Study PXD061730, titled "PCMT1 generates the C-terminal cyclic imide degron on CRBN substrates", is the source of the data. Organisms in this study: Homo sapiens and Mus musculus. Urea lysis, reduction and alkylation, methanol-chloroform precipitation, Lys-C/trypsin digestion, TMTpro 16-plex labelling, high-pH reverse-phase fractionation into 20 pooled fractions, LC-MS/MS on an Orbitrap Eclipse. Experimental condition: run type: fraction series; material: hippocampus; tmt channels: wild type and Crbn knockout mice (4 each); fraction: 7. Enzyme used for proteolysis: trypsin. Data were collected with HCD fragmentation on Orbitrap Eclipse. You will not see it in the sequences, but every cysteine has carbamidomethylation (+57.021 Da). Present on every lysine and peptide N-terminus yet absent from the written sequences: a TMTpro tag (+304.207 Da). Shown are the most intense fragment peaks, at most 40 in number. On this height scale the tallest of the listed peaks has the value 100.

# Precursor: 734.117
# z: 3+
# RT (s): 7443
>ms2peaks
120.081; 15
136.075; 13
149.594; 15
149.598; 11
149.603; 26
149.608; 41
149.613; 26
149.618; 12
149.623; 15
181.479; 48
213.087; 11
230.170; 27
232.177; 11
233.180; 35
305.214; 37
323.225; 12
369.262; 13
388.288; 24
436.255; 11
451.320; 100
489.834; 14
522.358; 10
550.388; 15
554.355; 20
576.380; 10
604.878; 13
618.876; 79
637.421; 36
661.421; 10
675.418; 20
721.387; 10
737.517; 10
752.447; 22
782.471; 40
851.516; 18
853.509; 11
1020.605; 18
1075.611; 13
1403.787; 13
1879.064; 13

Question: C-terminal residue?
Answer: It is lysine (K).

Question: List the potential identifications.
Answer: {"KLQEEIVN[Deamidated]SVK": "99%"}

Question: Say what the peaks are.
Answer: whole tag at 305.214, b1^2 at 369.262, y1 at 451.320, b3^2 at 489.834, y2 at 550.388, b4^2 at 554.355, b5^2 at 618.876, y3 at 637.421, b6^2 at 675.418, b1 at 737.517, y4 at 752.447, b8^2 at 782.471, y5 at 851.516